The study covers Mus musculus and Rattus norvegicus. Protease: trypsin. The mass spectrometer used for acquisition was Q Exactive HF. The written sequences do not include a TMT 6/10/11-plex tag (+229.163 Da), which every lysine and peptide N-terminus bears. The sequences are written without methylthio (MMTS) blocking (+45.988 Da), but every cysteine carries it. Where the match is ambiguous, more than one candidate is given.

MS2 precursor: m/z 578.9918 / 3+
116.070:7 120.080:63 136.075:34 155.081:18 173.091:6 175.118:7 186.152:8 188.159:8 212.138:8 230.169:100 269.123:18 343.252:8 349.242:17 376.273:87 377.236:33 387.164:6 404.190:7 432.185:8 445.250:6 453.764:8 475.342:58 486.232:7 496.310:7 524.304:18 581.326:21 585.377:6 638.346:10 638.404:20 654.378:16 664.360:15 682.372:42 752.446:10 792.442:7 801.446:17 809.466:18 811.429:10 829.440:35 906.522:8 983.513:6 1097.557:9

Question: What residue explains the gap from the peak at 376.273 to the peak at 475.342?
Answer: The gap comes to 99.069. The residue that fits is valine (V), residue mass 99.068.

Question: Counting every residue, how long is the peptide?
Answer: Residues: 11.

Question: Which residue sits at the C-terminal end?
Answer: Lysine, written K.

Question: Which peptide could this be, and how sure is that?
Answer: FFGTFPGNYVK (99%)

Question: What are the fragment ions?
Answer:
- 120.080: F immonium
- 136.075: Y immonium
- 155.081: internal PG
- 230.169: cleaved tag
- 269.123: internal PGN
- 349.242: a1
- 376.273: y1
- 377.236: b1
- 432.185: internal PGNY
- 445.250: y6-NH3 2+
- 453.764: y6 2+
- 475.342: y2
- 496.310: a2
- 524.304: b2
- 581.326: b3
- 638.404: y3
- 654.378: a4
- 664.360: b4-H2O
- 682.372: b4
- 752.446: y4
- 792.442: y5-NH3
- 801.446: a5
- 809.466: y5
- 811.429: b5-H2O
- 829.440: b5
- 906.522: y6
- 983.513: b7
- 1097.557: b8

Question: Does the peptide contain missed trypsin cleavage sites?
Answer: Zero.

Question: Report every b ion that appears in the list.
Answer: b1, b2, b3, b4, b5, b7 and b8.

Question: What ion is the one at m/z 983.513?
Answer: You are looking at b7 at m/z 983.513, which corresponds to the first 7 residues (FFGTFPG), charge 1+.

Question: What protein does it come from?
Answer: Sorbin and SH3 domain-containing protein 2 (Sorbs2, Q3UTJ2, Mus musculus), residues 1168 to 1178 (not unique: other genes encoding it, 1).